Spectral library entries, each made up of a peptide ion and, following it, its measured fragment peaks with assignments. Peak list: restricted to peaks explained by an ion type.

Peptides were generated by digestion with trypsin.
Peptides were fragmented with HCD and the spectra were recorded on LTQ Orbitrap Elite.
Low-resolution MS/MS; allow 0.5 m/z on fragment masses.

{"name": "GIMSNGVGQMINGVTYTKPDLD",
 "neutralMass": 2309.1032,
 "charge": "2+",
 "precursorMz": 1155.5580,
 "msms": {"230.23": [29, "y2-NH3"], "459.25": [93, "y4"], "543.26": [41, "b6-NH3"], "587.29": [93, "y5"], "642.27": [41, "b7-NH3"], "688.46": [40, "y6"], "827.38": [28, "b9-NH3"], "851.53": [65, "y7"], "952.50": [100, "y8"], "953.54": [47, "y8 isotope"], "1051.71": [38, "y9"], "1070.49": [26, "y20++ or b11-H2O"], "1108.53": [58, "y10"], "1146.40": [25, "precursor-H2O++"], "1222.64": [49, "y11"], "1223.48": [38, "y11 isotope"], "1335.74": [72, "y12"], "1336.87": [27, "y12 isotope"], "1466.83": [51, "y13"], "1467.80": [29, "y13 isotope"], "1651.95": [76, "y15"], "1652.85": [62, "y15 isotope"], "1808.03": [39, "y17"], "1809.07": [27, "y17 isotope"]}}
Certainty: confident, 99%

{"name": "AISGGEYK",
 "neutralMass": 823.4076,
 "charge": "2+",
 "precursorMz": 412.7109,
 "msms": {"129.12": [7, "y1-H2O"], "136.12": [4, "immonium Y"], "147.16": [7, "y1"], "157.08": [100, "a2"], "185.09": [18, "b2"], "244.13": [3, "a3"], "272.15": [1, "b3"], "292.22": [4, "y2-H2O"], "310.22": [27, "y2"], "421.24": [3, "y3-H2O"], "439.25": [2, "y3"], "496.30": [5, "y4"], "553.28": [10, "y5"], "554.25": [2, "y5 isotope"], "622.37": [3, "y6-H2O"], "640.31": [87, "y6"], "641.31": [26, "y6 isotope"], "753.44": [2, "y7"]}}
Certainty: confident, 99%

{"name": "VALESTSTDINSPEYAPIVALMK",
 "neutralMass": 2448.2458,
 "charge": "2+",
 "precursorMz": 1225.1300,
 "msms": {"171.07": [23, "b2"], "278.23": [15, "y2"], "284.20": [24, "b3"], "391.30": [22, "y3"], "413.25": [22, "b4"], "462.29": [48, "y4"], "463.28": [15, "y4 isotope"], "482.29": [13, "b5-H2O"], "561.36": [24, "y5"], "771.53": [100, "y7"], "772.53": [56, "y7 isotope"], "842.59": [32, "y8"], "904.47": [24, "b9"], "1005.64": [14, "y9"], "1231.72": [60, "y11"], "1318.78": [27, "y12"], "1432.83": [35, "y13"], "1661.91": [24, "b16-NH3"], "1662.98": [17, "b16-NH3 isotope"]}}
Certainty: confident, 99%

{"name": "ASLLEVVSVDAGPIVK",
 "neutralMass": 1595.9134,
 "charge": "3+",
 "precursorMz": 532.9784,
 "msms": {"147.04": [7, "y1"], "159.10": [30, "b2"], "246.16": [9, "y2"], "254.18": [14, "b3-H2O"], "385.26": [7, "b4"], "456.36": [11, "y4"], "513.38": [35, "y5"], "584.38": [39, "y6"], "585.36": [15, "y6 isotope"], "595.36": [13, "b6-H2O"], "613.38": [19, "b6"], "614.36": [7, "b6 isotope"], "682.39": [13, "y7-NH3"], "699.48": [100, "y7"], "700.42": [35, "y7 isotope"], "712.44": [7, "b7"], "798.52": [16, "y8"], "885.57": [39, "y9"], "886.54": [17, "y9 isotope"], "984.64": [8, "y10"]}}
Certainty: confident, 99%